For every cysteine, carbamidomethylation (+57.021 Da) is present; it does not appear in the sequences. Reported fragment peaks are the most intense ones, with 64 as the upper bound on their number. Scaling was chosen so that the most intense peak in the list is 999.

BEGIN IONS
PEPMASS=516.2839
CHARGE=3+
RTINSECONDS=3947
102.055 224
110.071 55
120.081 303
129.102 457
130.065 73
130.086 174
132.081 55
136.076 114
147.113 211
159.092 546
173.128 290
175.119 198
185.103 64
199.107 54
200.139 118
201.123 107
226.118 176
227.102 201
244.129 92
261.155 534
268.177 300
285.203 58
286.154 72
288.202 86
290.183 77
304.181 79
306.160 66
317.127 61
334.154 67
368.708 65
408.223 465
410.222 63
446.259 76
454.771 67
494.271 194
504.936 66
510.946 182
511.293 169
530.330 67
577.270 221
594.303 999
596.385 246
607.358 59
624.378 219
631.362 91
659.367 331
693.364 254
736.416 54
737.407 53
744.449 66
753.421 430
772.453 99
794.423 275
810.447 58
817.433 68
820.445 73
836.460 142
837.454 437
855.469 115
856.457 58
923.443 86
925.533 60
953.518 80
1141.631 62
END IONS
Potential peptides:
- KRPELETVWFNK | 0.99
Modified residues: none | Chemical formula: C72H111N19O19 | Monoisotopic mass: 1545.8304 Da | Matched intensity: 73% | Backbone bonds with an ion: 9 of 11 | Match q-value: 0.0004 | From protein: Sideroflexin-1-3 (Sfxn1-3, Q9VN13) | Protein's organism: Drosophila melanogaster | Order not fixed by the main ion series: K1-R2, P3-E4
Peaks accounted for: y4 (594.30), immonium W (159.09), y2 (261.16), y3 (408.22), y1-H2O (129.10), b7-NH3 (837.45), b6 (753.42), immonium F (120.08), b2-NH3 (268.18), int. TV-CO (173.13), y6 (794.42), y5 (693.36), a5 (596.39), immonium E (102.06), y4-NH3 (577.27), b5 (624.38), y1 (147.11), int. PE (227.10), b4-NH3 (494.27), y1-NH3 (130.09), b4 (511.29), b7-H2O (836.46), int. TV (201.12), y2-NH3 (244.13), b5-NH3^2 (304.18), int. VW (286.15), int. WF (334.15), int. WF-CO (306.16), b6-NH3^2 (368.71), b5-NH3 (607.36), b2 (285.20), int. PE-CO (199.11)

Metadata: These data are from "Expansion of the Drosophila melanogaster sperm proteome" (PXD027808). This one is from Drosophila melanogaster. Sample conditions: strain: w1118; material: sperm from seminal vesicles; time: 7 days old; medium: cornmeal medium. Digestion enzyme: trypsin. The mass spectrometer was Q Exactive.